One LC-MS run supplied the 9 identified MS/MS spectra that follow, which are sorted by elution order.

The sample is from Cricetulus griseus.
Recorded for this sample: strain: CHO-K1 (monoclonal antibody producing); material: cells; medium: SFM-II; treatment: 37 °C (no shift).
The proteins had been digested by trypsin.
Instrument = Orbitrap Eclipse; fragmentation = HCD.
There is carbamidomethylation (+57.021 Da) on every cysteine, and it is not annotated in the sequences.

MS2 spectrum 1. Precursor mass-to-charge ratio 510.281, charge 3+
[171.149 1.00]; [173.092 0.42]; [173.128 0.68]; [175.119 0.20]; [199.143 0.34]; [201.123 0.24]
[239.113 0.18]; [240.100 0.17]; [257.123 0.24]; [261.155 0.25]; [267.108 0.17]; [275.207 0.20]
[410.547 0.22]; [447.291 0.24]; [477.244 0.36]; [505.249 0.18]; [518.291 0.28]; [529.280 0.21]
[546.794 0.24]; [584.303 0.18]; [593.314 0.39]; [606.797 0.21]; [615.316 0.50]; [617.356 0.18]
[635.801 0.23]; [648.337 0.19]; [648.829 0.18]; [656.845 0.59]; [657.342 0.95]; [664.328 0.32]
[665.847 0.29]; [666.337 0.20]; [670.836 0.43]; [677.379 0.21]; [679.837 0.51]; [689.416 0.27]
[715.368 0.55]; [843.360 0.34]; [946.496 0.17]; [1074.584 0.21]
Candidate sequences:
* VVQQQQEEIATKK: 90%
Annotated peaks:
a2: 171.15
b2: 199.14
y2: 275.21
y4: 447.29
y9-NH3²⁺: 529.28
y11-H2O²⁺: 656.85
y11-NH3²⁺: 657.34
y11²⁺: 665.85
y6: 689.42
y9: 1074.58

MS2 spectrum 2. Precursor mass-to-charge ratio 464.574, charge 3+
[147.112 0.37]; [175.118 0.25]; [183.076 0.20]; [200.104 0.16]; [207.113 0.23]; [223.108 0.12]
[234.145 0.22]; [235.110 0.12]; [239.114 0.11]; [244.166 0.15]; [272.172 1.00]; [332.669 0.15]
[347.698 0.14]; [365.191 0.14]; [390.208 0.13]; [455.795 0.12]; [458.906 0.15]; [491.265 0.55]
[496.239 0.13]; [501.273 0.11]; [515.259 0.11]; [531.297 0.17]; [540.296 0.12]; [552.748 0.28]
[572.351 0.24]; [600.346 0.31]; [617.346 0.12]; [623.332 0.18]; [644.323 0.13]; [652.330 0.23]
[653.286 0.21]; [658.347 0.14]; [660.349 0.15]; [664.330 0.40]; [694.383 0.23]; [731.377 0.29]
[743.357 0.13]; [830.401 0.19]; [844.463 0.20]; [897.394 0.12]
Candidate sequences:
* AQNPHLNVQSQR: 99%
Annotated peaks:
y1: 175.12
b2-NH3: 183.08
b2: 200.10
int HLN: 365.19
y3: 390.21
p-NH3³⁺: 458.91
y8²⁺: 491.27
y5: 617.35
b6-NH3: 644.32
y11-NH3²⁺: 652.33
y6: 731.38
y7: 844.46

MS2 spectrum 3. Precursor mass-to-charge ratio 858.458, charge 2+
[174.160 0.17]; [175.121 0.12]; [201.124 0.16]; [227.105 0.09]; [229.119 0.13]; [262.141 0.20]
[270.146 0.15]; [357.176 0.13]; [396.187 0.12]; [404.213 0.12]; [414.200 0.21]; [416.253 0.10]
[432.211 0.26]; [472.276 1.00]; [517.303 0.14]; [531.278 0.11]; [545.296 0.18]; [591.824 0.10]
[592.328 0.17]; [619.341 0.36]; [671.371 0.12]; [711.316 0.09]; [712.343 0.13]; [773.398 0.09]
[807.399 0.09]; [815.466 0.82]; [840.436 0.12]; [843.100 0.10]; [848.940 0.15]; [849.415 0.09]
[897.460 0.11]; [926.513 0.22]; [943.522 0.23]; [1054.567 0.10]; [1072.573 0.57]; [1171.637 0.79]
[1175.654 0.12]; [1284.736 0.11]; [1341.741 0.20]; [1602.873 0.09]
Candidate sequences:
* ISSSGIVEQPVFPIDK: 99%
Annotated peaks:
b2: 201.12
int VE: 229.12
y2: 262.14
b3-H2O: 270.15
b4-H2O: 357.18
a5: 404.21
b5-H2O: 414.20
b5: 432.21
y4: 472.28
b6: 545.30
y5: 619.34
y12²⁺: 671.37
b8: 773.40
y7: 815.47
y8-NH3: 926.51
y8: 943.52
y9-H2O: 1054.57
y9: 1072.57
y10: 1171.64
y11: 1284.74
y12: 1341.74

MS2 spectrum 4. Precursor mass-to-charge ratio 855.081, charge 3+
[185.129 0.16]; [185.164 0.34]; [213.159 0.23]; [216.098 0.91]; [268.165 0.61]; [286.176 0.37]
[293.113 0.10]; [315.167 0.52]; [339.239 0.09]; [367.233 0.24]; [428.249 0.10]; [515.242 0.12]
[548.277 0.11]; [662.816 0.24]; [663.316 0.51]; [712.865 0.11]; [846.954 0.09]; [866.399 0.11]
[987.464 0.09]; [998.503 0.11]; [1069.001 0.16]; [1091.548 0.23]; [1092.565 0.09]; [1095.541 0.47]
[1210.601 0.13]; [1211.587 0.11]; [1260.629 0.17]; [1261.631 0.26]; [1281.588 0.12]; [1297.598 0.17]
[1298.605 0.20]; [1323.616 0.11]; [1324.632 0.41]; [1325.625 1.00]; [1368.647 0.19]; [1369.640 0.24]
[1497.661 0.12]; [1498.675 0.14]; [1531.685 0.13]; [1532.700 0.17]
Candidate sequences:
* TNVLYELAQYASDPSEQEQLHK: 90%
Annotated peaks:
b2: 216.10
b3: 315.17
b4: 428.25
y9²⁺: 548.28
y8: 998.50
y9: 1095.54
y11: 1297.60
y11 iso1: 1298.61
y12: 1368.65
y12 iso1: 1369.64
y13: 1531.69
y13 iso1: 1532.70

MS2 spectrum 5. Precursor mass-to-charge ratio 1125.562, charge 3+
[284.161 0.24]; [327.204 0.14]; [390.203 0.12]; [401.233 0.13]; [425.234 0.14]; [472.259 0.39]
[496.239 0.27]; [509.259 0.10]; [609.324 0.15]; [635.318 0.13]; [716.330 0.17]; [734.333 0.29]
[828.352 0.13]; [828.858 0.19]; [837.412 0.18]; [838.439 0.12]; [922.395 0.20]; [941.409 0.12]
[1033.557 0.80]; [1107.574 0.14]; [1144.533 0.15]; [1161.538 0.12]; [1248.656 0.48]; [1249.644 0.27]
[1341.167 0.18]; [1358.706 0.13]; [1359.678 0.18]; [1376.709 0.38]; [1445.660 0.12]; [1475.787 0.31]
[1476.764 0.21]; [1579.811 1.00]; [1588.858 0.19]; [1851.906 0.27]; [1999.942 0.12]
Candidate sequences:
* IEFETNPENSPADQTLIVQSQPVEVIYDAK: 90%
Annotated peaks:
b3: 390.20
y4: 496.24
y5: 609.32
b6-H2O: 716.33
b6: 734.33
y9: 1033.56
y20²⁺: 1107.57
y11: 1248.66
y12-H2O: 1358.71
y12-NH3: 1359.68
y12: 1376.71
y13: 1475.79
y14: 1588.86

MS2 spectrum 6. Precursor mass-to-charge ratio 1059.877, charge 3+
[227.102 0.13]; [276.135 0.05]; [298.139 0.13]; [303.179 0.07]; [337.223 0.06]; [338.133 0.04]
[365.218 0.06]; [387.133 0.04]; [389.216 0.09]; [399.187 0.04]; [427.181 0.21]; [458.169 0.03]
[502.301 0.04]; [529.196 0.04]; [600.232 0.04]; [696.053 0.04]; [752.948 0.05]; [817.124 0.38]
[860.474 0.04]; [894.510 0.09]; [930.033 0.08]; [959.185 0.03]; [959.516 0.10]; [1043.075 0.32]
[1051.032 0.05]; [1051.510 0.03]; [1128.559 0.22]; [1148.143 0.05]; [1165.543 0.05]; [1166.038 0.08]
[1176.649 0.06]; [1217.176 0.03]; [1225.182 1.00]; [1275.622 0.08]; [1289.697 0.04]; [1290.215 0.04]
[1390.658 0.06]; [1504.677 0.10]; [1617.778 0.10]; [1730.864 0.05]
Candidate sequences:
* (+42.01)-MEPEAEPGPLPEAPADAAAAAVPLRAPEVLR: 90%
Annotated peaks:
int EP: 227.10
int PEA: 298.14
int PGPL: 365.22
int EPEA: 427.18
b4: 529.20
b5: 600.23
y15²⁺: 752.95
y18²⁺: 894.51
y19²⁺: 930.03
y29³⁺: 959.19
y29³⁺ iso1: 959.52
y21²⁺: 1043.08
y23²⁺: 1148.14
y24²⁺: 1176.65
y25²⁺: 1225.18
y26²⁺: 1289.70

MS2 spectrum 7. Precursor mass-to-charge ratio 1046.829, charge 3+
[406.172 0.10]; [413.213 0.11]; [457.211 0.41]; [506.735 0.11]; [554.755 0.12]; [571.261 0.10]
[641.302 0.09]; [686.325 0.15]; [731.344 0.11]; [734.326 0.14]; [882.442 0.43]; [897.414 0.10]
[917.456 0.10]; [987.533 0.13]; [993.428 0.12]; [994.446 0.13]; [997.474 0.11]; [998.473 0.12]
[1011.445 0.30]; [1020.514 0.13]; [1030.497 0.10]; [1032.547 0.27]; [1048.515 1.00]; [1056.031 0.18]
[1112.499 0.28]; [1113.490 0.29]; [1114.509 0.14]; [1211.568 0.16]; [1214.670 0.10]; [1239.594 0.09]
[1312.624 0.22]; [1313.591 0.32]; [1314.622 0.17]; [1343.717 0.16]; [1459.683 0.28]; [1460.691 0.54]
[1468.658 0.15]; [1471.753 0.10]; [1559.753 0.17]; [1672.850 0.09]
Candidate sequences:
* QAGPSAQQENPMLDLVFTVDDPVSWHEK: 90%
Annotated peaks:
y3: 413.21
int PMLD: 457.21
y5: 686.33
y7: 882.44
b9: 897.41
b10-H2O: 993.43
y8: 997.47
y8 iso1: 998.47
b10: 1011.45
y9: 1112.50
y10: 1211.57
y11: 1312.62
y12: 1459.68

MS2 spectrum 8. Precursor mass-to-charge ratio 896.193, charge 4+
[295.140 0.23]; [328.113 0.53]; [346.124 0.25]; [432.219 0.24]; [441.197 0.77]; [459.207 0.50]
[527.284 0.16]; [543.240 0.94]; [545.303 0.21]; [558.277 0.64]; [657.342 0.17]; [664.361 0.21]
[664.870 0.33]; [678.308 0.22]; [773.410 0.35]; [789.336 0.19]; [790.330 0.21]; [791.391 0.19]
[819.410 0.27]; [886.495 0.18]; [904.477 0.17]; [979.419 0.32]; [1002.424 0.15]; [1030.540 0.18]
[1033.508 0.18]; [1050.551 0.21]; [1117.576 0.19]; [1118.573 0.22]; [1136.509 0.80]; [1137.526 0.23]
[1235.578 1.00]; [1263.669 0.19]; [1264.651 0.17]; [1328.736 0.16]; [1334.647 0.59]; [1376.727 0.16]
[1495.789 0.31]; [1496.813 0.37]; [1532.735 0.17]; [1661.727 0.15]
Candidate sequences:
* MTEQHYPDPIQSFSPQSIPAPLSGSIDILAEGR: 90%
Annotated peaks:
y4: 432.22
y5-H2O: 527.28
y5: 545.30
y13²⁺: 664.36
y7: 773.41
y8: 886.50
y10: 1030.54
y11: 1117.58
y11 iso1: 1118.57
y15: 1495.79
b14: 1661.73

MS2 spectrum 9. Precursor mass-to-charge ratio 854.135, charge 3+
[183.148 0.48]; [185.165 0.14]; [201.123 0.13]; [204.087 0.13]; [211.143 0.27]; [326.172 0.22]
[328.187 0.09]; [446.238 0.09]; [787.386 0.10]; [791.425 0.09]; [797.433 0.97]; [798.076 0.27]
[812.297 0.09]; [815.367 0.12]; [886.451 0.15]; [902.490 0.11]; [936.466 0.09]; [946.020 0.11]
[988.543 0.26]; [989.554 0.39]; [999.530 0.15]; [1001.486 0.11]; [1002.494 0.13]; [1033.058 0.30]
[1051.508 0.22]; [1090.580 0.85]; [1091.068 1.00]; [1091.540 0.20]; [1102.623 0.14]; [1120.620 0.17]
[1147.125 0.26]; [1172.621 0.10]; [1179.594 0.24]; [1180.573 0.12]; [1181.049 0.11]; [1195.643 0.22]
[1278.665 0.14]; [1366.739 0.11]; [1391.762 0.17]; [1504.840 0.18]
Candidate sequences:
* GIPLDSSSSLVIIVKDFETIGQNK: 99%
Annotated peaks:
int PLD: 326.17
y4: 446.24
y22³⁺: 797.43
y8: 936.47
y17²⁺: 946.02
y18²⁺: 989.55
y19²⁺: 1033.06
y9: 1051.51
y20²⁺: 1090.58
y21²⁺: 1147.13
y10: 1179.59
y22²⁺: 1195.64
y11: 1278.67
y12: 1391.76
y13: 1504.84